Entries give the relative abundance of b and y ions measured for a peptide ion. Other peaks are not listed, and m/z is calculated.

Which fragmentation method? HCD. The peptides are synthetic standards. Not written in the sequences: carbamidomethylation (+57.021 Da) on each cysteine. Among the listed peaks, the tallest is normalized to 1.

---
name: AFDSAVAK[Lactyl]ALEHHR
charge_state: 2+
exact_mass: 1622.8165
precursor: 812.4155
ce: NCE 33
mz: [175.119, 219.113, 312.178, 334.140, 421.172, 449.237, 481.762, 492.209, 517.281, 566.815, 578.279, 591.277, 645.849, 662.314, 691.363, 703.363, 762.401, 862.430, 933.468, 962.517, 1033.554, 1132.622, 1203.659, 1290.691, 1405.718]
i: [0.67, 0.13, 0.18, 0.13, 0.10, 0.24, 0.03, 0.15, 0.07, 0.07, 0.19, 0.08, 0.10, 0.02, 0.22, 0.06, 0.46, 0.05, 0.03, 0.47, 1.00, 0.48, 0.17, 0.12, 0.20]
ann: ["y1", "b2", "y2", "b3", "b4", "y3", "y7²⁺", "b5", "y8²⁺", "y9²⁺", "y4", "b6", "y11²⁺", "b7", "y5", "y12²⁺", "y6", "b8", "b9", "y7", "y8", "y9", "y10", "y11", "y12"]

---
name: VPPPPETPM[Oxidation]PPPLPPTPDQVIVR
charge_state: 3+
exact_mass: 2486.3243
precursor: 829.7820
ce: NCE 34
mz: [175.119, 197.128, 387.271, 391.234, 413.743, 486.340, 512.793, 561.319, 614.398, 714.914, 718.377, 763.440, 826.478, 927.526, 962.465, 1024.579, 1121.631, 1234.715, 1331.768, 1366.708, 1428.821]
i: [0.35, 0.15, 0.19, 0.03, 0.06, 0.04, 0.06, 1.00, 0.19, 0.19, 0.09, 0.04, 0.29, 0.08, 0.34, 0.34, 0.82, 0.04, 0.21, 0.07, 0.05]
ann: ["y1", "b2", "y3", "b4", "y7²⁺", "y4", "y9²⁺", "y10²⁺", "y5", "y13²⁺", "b7", "y14²⁺", "y7", "y8", "b9", "y9", "y10", "y11", "y12", "b13", "y13"]

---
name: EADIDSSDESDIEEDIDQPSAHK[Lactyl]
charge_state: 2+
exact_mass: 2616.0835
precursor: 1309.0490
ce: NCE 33
mz: [219.134, 316.114, 429.198, 544.225]
i: [0.39, 1.00, 0.20, 0.26]
ann: ["y1", "b3", "b4", "b5"]

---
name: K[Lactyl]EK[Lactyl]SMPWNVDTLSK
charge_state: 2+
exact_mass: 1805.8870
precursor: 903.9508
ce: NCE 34
mz: [147.113, 234.145, 330.166, 347.229, 448.277, 530.277, 530.282, 563.304, 595.797, 617.314, 662.372, 748.355, 776.415, 962.494, 1031.487, 1059.547, 1190.587, 1244.598, 1277.620, 1477.736, 1606.778]
i: [0.06, 0.20, 0.43, 0.08, 0.19, 0.53, 0.53, 0.26, 0.01, 0.16, 0.14, 0.05, 0.20, 0.08, 0.01, 1.00, 0.20, 0.01, 0.25, 0.12, 0.02]
ann: ["y1", "y2", "b2", "y3", "y4", "y9²⁺", "b3", "y5", "y10²⁺", "b4", "y6", "b5", "y7", "y8", "b7", "y9", "y10", "b9", "y11", "y12", "y13"]

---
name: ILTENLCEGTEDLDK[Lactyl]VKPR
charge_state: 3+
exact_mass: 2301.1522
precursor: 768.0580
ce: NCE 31
mz: [175.119, 200.637, 227.175, 272.172, 328.223, 350.229, 400.267, 407.743, 457.266, 464.285, 499.335, 521.798, 571.309, 586.320, 636.843, 665.354, 699.451, 729.875, 809.891, 814.478, 844.423, 927.562, 951.954, 1016.001, 1030.487, 1042.589, 1064.528, 1171.632, 1260.578, 1272.679, 1329.701, 1375.605, 1458.743]
i: [0.87, 0.02, 0.85, 1.00, 0.12, 0.14, 0.55, 0.03, 0.04, 0.09, 0.12, 0.03, 0.16, 0.09, 0.08, 0.15, 0.30, 0.14, 0.12, 0.36, 0.03, 0.20, 0.47, 0.01, 0.01, 0.28, 0.03, 0.21, 0.06, 0.06, 0.38, 0.03, 0.14]
ann: ["y1", "y3²⁺", "b2", "y2", "b3", "y5²⁺", "y3", "y6²⁺", "b4", "y7²⁺", "y4", "y8²⁺", "b5", "y9²⁺", "y10²⁺", "y11²⁺", "y5", "y12²⁺", "y13²⁺", "y6", "b7", "y7", "b16²⁺", "b17²⁺", "b9", "y8", "b18²⁺", "y9", "b11", "y10", "y11", "b12", "y12"]

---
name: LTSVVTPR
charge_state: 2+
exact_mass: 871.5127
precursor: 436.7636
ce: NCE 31
mz: [175.119, 215.139, 236.648, 272.172, 302.171, 373.219, 401.239, 472.288, 571.356, 658.388, 698.408, 759.436]
i: [0.73, 0.39, 0.01, 0.32, 0.18, 0.28, 0.01, 0.60, 0.22, 1.00, 0.01, 0.38]
ann: ["y1", "b2", "y4²⁺", "y2", "b3", "y3", "b4", "y4", "y5", "y6", "b7", "y7"]

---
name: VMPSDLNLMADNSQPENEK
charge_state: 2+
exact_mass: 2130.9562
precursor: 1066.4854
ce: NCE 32
mz: [147.113, 231.116, 276.155, 390.198, 519.241, 530.228, 566.249, 616.294, 643.312, 757.355, 831.384, 870.439, 945.427, 951.431, 1060.454, 1131.491, 1262.532, 1375.616, 1388.618, 1489.659, 1717.770]
i: [0.21, 0.16, 0.09, 0.24, 0.02, 0.01, 0.02, 1.00, 0.03, 0.10, 0.05, 0.10, 0.12, 0.01, 0.13, 0.12, 0.24, 0.07, 0.01, 0.02, 0.01]
ann: ["y1", "b2", "y2", "y3", "y4", "b5", "y10²⁺", "y5", "b6", "b7", "y7", "b8", "y8", "y17²⁺", "y9", "y10", "y11", "y12", "b13", "y13", "y15"]

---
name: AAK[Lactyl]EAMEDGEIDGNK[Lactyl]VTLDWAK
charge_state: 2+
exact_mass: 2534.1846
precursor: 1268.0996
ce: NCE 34
mz: [143.081, 147.113, 218.150, 343.198, 404.229, 472.240, 519.256, 543.277, 632.340, 674.318, 733.388, 803.360, 832.456, 918.387, 975.409, 1032.572, 1104.451, 1146.615, 1203.637, 1318.664, 1431.748, 1560.790, 1617.812, 1732.839, 1861.881]
i: [0.06, 0.13, 0.25, 0.98, 0.44, 0.48, 0.49, 0.37, 0.31, 0.14, 1.00, 0.10, 0.30, 0.03, 0.07, 0.19, 0.07, 0.09, 0.67, 0.38, 0.25, 0.07, 0.24, 0.12, 0.08]
ann: ["b2", "y1", "y2", "b3", "y3", "b4", "y4", "b5", "y5", "b6", "y6", "b7", "y7", "b8", "b9", "y8", "b10", "y9", "y10", "y11", "y12", "y13", "y14", "y15", "y16"]

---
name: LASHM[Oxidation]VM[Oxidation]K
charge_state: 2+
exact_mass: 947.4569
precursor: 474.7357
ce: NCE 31
mz: [147.113, 185.128, 272.160, 294.148, 328.165, 339.159, 382.675, 393.217, 401.683, 409.219, 418.194, 540.252, 556.255, 655.323, 677.311, 764.343, 835.380]
i: [0.21, 1.00, 0.12, 0.28, 0.09, 0.28, 0.64, 0.09, 0.04, 0.10, 0.89, 0.30, 0.15, 0.20, 0.17, 0.55, 0.17]
ann: ["y1", "b2", "b3", "y2", "b6²⁺", "y5²⁺", "y6²⁺", "y3", "b7²⁺", "b4", "y7²⁺", "y4", "b5", "b6", "y5", "y6", "y7"]